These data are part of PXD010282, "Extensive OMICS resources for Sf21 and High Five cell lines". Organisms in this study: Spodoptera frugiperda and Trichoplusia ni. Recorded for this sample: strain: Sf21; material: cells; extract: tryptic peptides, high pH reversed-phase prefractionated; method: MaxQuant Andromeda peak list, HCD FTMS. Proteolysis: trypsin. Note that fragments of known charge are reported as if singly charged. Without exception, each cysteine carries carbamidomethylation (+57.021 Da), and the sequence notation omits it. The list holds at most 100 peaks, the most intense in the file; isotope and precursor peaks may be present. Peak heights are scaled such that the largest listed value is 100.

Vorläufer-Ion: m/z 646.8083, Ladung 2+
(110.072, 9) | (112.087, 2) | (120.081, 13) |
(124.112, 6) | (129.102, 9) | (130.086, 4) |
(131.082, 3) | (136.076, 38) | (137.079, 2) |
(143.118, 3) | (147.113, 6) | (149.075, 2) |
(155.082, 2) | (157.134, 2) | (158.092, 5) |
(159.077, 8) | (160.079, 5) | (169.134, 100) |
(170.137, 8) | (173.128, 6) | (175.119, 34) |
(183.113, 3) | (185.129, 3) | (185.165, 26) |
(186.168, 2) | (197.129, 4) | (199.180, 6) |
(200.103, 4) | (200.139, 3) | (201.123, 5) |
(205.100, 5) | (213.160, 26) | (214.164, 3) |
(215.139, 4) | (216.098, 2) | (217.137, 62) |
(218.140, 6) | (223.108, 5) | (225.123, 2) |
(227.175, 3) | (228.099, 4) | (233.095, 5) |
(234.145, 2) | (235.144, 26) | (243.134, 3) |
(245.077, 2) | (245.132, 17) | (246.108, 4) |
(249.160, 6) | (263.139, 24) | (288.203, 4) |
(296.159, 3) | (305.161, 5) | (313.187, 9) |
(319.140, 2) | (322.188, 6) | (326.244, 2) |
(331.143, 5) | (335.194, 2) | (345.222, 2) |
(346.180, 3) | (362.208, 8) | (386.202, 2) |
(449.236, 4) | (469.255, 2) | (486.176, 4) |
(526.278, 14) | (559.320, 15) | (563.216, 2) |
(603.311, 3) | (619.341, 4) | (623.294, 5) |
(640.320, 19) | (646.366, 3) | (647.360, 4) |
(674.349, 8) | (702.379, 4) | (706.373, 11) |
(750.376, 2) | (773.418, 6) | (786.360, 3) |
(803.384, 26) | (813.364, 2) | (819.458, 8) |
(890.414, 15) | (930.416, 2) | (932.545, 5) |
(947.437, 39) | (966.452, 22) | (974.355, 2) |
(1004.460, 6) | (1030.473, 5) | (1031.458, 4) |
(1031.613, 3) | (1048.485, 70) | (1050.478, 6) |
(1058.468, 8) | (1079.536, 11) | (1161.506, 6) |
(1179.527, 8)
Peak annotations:
y9+ 1048.485
a2+ 217.137
y8+ 947.437
imm. Y 136.076
y1+ 175.119
y6+ 803.384
y5+ 640.320
b2+ 245.132
y7+ 890.414
y4+ 526.278
imm. F 120.081
internal TG 159.077
y10+ 1179.527
a2+ isotope 218.140
y2+ 322.188
y10-H2O+ 1161.506
y5-NH3+ 623.294
internal MT 233.095
y9-H2O+ 1030.473
y2-NH3+ 305.161
internal MT-CO 205.100
y1-NH3+ 158.092
y9-NH3+ 1031.458
internal TGS 246.108
internal TGS-H2O 228.099
internal TG-CO 131.082
y6-NH3+ 786.360
b3+ 346.180
y3+ 469.255
imm. R-NH3 112.087
y8-NH3+ 930.416
imm. Y isotope 137.079
internal NGF 319.140
Best match: LMTGSYNGFFR
Conf.: 0.99
Elemental formula: C59H85N15O16S
Error: +0.1 ppm
Bond coverage: 10 of 10
Order taken from the database: none